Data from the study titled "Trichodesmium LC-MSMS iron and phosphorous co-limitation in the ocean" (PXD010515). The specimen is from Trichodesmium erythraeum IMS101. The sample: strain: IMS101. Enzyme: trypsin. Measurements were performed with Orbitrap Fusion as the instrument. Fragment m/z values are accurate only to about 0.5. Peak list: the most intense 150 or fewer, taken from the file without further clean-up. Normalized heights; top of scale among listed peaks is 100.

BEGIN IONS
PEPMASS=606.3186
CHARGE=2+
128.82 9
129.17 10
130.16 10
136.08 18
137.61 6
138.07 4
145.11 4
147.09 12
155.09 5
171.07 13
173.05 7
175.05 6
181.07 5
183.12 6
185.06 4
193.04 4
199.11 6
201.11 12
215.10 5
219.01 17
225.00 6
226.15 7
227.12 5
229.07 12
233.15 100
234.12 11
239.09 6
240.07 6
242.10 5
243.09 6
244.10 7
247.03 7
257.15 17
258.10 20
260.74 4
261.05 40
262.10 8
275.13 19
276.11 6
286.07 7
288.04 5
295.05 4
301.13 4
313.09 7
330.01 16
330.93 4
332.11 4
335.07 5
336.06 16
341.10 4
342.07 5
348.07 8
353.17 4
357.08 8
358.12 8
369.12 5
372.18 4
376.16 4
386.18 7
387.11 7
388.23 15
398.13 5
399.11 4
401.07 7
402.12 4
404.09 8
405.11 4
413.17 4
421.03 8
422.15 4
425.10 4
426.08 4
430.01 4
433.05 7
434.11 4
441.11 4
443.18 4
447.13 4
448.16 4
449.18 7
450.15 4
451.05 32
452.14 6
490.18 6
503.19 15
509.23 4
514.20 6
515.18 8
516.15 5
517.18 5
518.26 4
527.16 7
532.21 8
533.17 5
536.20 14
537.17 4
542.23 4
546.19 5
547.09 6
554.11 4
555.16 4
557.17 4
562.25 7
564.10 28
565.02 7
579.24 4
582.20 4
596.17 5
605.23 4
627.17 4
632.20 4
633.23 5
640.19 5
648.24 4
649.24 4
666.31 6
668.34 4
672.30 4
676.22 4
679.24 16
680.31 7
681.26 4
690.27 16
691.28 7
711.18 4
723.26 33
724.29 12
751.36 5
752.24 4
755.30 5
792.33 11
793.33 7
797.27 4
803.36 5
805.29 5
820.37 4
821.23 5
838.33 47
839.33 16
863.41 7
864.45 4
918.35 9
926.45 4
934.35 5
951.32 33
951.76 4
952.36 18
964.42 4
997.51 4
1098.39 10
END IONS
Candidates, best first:
- IFIDGYDIQK - confident
Chemical formula: C57H86N12O17
Calculated monoisotopic mass: 1210.6234 Da
Mass error: -0.6 ppm
Bonds covered: 9 of 9
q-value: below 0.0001
Organism: Trichodesmium erythraeum
Measured neutral mass: 1210.623 Da
Interpreted peaks: imm Y at 136.08, y1 at 147.09, a2 at 233.15, b2-H2O at 243.09, y2-H2O at 257.15, y2-NH3 at 258.10, b2 at 261.05, y2 at 275.13, y3 at 388.23, y4 at 503.19, b5 at 546.19, y5-H2O at 648.24, y5 at 666.31, y6 at 723.26, y6 iso1 at 724.29, y7 at 838.33, y7 iso1 at 839.33, y8-NH3 at 934.35, y8 at 951.32, y9 at 1098.39